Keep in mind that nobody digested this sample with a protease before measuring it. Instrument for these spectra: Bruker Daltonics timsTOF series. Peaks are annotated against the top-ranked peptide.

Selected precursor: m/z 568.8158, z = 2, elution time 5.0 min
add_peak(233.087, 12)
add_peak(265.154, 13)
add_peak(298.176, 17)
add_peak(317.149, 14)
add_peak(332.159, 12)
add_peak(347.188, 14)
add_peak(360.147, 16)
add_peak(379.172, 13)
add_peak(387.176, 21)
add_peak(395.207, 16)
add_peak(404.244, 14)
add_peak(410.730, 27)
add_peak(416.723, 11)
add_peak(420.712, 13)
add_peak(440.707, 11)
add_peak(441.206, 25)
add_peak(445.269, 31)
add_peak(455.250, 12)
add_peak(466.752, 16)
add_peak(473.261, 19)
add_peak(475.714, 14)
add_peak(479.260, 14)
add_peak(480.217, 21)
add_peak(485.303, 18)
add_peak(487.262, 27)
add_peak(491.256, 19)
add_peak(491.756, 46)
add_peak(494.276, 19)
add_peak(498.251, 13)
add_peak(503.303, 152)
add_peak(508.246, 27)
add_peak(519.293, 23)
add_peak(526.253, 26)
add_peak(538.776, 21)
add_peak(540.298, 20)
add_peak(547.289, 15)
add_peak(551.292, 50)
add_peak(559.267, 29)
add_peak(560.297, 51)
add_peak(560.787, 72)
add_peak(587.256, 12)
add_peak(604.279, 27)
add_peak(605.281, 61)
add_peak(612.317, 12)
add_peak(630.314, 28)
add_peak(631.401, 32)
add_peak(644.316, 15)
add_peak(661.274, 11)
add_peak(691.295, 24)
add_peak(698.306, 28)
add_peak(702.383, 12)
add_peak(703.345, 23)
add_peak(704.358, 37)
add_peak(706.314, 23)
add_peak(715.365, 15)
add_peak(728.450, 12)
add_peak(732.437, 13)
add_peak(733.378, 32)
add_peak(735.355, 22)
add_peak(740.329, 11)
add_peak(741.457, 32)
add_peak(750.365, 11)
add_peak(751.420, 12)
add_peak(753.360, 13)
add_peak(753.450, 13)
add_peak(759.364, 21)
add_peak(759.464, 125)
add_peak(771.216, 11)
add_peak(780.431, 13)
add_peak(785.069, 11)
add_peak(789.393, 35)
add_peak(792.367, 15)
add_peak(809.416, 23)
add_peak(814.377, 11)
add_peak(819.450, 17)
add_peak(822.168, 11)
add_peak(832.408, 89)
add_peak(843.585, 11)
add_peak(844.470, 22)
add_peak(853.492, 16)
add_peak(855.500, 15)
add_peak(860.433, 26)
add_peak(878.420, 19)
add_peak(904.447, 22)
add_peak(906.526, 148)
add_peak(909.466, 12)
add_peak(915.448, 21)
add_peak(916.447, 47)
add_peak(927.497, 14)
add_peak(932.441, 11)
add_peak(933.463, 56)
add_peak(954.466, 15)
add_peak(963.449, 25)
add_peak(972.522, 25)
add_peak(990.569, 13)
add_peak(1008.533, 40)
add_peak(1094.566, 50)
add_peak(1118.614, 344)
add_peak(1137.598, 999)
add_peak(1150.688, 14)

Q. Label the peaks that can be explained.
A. 360.147: b3-H2O, 404.244: y3, 485.303: y4-H2O, 503.303: y4, 560.297: p-NH3++, 631.401: y5, 715.365: b6-H2O, 733.378: b6, 741.457: y6-H2O, 759.464: y6, 906.526: y7

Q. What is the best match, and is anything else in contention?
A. ETFQKVKEK
Conf.: very strong

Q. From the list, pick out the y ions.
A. y3, y4, y5, y6 and y7.

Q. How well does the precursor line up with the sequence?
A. Calculated m/z 568.8191 implies an error of -5.9 ppm.